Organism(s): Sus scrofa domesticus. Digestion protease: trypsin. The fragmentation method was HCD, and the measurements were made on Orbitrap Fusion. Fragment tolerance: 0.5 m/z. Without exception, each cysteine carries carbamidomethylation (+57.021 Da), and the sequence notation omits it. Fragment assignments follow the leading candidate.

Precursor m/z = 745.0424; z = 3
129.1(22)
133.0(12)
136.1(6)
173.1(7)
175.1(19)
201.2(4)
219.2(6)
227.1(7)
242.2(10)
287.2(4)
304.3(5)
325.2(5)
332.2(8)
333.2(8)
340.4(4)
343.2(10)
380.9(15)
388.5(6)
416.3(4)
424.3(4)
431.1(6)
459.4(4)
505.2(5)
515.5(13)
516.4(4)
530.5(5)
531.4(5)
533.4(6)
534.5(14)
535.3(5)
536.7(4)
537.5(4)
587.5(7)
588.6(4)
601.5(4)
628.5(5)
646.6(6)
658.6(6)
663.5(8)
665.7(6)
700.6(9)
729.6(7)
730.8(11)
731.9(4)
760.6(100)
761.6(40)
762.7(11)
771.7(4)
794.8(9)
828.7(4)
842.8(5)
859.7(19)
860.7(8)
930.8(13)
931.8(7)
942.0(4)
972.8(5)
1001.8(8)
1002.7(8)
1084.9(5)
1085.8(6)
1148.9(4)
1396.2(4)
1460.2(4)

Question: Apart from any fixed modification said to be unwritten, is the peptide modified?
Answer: Yes (oxidation on M11).

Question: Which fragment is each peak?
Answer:
  173.1 b2
  175.1 y1
  332.2 y5++
  333.2 b3
  380.9 y6++
  416.3 b4-H2O
  515.5 b5-H2O
  533.4 b5
  534.5 y4
  535.3 y4 isotope
  628.5 b6-H2O
  663.5 y5
  730.8 y13++
  760.6 y6
  761.6 y6 isotope
  794.8 y14++
  859.7 y7
  860.7 y7 isotope
  930.8 y8
  931.8 y8 isotope
  1001.8 y9
  1085.8 b10
  1148.9 y10

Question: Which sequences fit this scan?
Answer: GDCTVLKPTLM[Oxidation]AAVPEIMDR
Match probability: 0.99

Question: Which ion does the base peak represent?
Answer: m/z 760.6 is identified as y6, representing the last 6 residues (PEIMDR), charge 1+.